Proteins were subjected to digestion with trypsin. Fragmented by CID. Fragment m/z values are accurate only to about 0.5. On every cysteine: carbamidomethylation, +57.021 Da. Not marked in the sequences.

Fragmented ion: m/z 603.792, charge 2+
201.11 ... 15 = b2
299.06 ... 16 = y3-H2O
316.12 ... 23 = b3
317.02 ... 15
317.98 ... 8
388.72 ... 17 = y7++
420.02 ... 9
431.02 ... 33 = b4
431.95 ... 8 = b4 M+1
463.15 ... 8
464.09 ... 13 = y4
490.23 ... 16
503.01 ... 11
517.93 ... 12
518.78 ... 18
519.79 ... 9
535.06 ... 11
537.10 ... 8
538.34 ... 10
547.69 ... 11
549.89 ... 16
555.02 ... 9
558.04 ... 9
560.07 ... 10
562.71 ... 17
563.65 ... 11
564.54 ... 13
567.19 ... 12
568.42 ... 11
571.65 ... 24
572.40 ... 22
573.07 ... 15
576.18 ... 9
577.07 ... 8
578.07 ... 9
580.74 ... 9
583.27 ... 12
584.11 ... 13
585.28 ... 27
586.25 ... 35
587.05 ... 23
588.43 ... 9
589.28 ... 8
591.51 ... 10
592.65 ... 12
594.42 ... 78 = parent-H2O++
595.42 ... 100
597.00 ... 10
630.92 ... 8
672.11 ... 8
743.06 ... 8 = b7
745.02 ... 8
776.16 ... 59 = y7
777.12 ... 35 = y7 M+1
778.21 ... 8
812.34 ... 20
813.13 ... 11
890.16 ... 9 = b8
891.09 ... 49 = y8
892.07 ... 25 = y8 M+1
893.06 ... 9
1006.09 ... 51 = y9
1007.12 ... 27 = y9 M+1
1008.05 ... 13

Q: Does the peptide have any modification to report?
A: No.

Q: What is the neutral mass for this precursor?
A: By the relation M = (m/z − 1.00728) × 2, M is 1205.569 Da.

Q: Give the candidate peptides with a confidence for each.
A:
- SLDDPNTFAAR 99%

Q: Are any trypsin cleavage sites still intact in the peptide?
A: Missed cleavages: none.

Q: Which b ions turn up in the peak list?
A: b2, b3, b4, b7 and b8.

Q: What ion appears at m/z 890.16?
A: It is b8 at m/z 890.16: the first 8 residues (SLDDPNTF), charge 1+.

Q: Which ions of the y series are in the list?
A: y4, y7, y8 and y9.